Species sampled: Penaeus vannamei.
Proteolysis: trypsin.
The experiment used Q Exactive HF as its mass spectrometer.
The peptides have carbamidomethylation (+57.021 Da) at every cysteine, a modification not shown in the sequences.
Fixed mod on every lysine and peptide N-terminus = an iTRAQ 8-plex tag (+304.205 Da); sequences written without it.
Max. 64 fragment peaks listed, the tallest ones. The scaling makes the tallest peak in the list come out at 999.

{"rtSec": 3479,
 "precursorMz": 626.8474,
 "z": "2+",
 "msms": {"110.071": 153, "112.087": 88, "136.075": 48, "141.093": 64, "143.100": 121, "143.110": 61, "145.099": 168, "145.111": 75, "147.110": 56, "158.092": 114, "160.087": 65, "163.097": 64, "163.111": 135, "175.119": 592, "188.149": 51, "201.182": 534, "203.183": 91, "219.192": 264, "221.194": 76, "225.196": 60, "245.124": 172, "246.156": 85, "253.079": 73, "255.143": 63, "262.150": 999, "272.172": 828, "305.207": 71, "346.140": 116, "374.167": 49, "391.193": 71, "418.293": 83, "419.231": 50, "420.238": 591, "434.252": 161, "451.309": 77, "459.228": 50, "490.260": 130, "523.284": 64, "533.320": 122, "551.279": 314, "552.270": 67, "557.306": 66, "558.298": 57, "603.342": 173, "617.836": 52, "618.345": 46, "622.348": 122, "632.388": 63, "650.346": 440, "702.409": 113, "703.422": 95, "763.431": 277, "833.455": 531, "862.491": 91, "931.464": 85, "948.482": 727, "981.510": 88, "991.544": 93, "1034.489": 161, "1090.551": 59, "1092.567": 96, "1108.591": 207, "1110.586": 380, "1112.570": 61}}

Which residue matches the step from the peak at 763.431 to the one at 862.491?
A residue mass of 99.068, that of valine (V), matches the observed gap of 99.060.

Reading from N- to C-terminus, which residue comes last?
R, arginine.

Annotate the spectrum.
262.150 [y2+], 175.119 [y1+], 420.238 [b1+], 833.455 [y7+], 650.346 [b3+], 551.279 [b2+], 763.431 [b4+], 603.342 [y5+], 245.124 [y2-NH3+], 490.260 [y4+], 622.348 [a3+], 158.092 [y1-NH3+], 702.409 [y6+], 991.544 [b6+], 862.491 [b5+], 112.087 [Imm-R-NH3], 391.193 [y3+], 523.284 [a2+], 617.836 [parent-H2O++], 374.167 [y3-NH3+]

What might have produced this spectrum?
DMVIVESR
Assignment confidence: confident

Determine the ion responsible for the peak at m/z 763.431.
Peak at m/z 763.431, assigned b4+: the first 4 residues (DMVI), charge 1+.

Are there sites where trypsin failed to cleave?
No missed cleavages.